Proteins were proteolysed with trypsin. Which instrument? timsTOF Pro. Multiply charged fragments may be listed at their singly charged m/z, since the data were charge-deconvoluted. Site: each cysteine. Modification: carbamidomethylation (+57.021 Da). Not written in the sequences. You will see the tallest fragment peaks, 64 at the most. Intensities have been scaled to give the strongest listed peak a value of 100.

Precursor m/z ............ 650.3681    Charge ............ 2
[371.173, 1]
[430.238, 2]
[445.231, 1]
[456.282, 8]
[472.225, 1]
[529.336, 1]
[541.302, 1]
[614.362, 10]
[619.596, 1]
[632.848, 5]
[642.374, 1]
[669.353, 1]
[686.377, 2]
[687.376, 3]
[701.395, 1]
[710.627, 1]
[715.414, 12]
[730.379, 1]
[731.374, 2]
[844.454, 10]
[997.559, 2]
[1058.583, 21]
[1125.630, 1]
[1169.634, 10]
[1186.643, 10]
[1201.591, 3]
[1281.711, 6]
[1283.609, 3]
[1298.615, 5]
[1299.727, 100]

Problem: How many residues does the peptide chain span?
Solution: 10 residues long.

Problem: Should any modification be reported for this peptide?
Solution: Yes, this peptide carries hydroxyisobutyrylation on K3.

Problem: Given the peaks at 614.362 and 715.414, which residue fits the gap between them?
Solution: The gap amounts to 101.052; the matching residue is threonine (T) at residue mass 101.048.

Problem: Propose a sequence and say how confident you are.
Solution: IQK(hib)ETPTLQR
How sure: 90%

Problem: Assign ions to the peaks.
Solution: precursor+ = 1299.727, y8+ = 1058.583, y6+ = 715.414, y7+ = 844.454, y9+ = 1186.643, y5+ = 614.362, b3+ = 456.282, b8+ = 997.559, b5+ = 686.377, b5-NH3+ = 669.353, b9+ = 1125.630, int(K(hib)ET) = 445.231

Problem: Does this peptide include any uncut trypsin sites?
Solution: No missed sites.